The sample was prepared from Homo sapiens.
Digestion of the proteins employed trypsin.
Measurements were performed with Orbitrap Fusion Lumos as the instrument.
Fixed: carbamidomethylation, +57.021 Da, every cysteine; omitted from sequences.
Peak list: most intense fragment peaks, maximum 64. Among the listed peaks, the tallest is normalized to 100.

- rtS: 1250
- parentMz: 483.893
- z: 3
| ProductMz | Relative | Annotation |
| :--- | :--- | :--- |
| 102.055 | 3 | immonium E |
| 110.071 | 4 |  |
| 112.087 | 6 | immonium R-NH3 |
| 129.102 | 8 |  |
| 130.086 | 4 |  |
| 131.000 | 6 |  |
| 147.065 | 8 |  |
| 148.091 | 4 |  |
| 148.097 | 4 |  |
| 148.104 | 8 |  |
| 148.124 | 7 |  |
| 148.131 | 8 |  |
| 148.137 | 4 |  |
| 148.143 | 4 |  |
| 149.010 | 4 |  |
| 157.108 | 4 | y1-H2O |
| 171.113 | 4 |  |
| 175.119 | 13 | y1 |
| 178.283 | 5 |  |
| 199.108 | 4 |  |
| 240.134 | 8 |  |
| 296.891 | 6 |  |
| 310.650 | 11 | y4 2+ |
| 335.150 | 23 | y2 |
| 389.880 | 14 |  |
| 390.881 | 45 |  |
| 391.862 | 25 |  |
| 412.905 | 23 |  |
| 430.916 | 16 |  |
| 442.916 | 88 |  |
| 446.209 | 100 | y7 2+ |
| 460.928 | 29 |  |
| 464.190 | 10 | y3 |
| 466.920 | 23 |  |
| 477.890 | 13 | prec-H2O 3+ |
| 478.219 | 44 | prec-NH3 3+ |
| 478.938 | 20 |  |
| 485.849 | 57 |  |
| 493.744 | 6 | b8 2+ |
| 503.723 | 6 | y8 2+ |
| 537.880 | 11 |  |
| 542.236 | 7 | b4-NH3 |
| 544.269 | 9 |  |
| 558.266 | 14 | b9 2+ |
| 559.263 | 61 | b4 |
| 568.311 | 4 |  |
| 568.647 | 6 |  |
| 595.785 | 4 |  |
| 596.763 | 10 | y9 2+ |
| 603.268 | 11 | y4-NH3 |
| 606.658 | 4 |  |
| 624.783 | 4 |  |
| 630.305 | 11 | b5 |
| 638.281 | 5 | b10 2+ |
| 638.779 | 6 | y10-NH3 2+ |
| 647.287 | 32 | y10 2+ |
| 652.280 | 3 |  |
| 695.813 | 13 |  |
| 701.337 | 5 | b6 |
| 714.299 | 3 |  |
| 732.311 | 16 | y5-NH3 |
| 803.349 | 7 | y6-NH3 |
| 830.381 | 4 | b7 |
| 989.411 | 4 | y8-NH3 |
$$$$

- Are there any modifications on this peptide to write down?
  Modifications to report: none.

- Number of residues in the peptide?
  Peptide length = 11 residues.

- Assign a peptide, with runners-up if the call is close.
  {"RTWDAAERECR": 0.99}

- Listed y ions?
  y1, y2, y3, y4, y7, y8, y9 and y10.

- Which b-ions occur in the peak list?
  b4, b5, b6, b7, b8, b9 and b10.